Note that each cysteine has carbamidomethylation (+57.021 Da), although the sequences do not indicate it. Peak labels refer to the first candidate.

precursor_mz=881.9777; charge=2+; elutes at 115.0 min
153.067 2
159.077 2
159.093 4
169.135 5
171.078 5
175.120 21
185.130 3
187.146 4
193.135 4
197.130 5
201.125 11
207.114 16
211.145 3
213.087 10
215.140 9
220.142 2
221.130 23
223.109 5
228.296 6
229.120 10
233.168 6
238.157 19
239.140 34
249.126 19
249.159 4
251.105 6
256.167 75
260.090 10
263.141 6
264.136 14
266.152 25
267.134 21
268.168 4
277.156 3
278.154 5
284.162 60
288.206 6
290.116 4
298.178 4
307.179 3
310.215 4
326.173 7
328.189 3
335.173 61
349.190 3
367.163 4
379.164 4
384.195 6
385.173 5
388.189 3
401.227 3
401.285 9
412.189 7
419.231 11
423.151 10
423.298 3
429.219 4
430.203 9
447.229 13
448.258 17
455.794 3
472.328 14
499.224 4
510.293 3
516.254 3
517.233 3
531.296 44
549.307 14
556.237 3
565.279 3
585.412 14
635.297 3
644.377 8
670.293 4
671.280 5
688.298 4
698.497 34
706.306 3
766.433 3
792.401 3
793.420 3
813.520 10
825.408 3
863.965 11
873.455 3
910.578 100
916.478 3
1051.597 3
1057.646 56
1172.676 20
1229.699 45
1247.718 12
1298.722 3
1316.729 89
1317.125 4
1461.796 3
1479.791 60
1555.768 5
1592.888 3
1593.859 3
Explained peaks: {"y1 +R": 175.120, "y2 +L": 288.206, "y3 +L": 401.285, "y4 +A": 472.328, "y5 +L": 585.412, "y6 +I": 698.497, "y7 +D": 813.520, "y8 +P": 910.578, "y8²⁺": 455.794, "y9 +F": 1057.646, "y10 +D": 1172.676, "y11 +G": 1229.699, "y12 +S": 1316.729, "y13 +Y": 1479.791, "y14 +L": 1592.888, "b1 +[Acetyl]-Q": 171.078, "b2 +L": 284.162, "b3 +Y": 447.229, "b6 +SGD": 706.306, "y12-H2O": 1298.722, "y13-H2O": 1461.796, "b2-H2O": 266.152, "b2-NH3": 267.134, "b3-H2O": 429.219, "b3-NH3": 430.203, "b4-H2O": 516.254, "b4-NH3": 517.233, "b6-H2O": 688.298, "a2": 256.167, "a3": 419.231, "precursor-NH3²⁺": 873.455, "int. LA": 185.130, "int. DI-CO": 201.125, "int. PD": 213.087, "int. YS-CO": 223.109, "int. DI": 229.120, "int. LY-CO": 249.159, "int. YS": 251.105, "int. SGD": 260.090, "int. LY": 277.156, "int. PDI": 326.173, "int. YSGD": 423.151, "int. PDILA": 510.293}
Assignment: [Acetyl]-QLYSGDFPDILALLR, 55%

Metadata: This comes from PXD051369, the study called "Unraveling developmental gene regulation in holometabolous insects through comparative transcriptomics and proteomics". The material is from Bombyx mori. Conditions of this sample: material: whole animal; time: egg, freshly laid (white); stage: egg. The protease used was trypsin. Fragmentation: HCD; instrument: Orbitrap Exploris 480.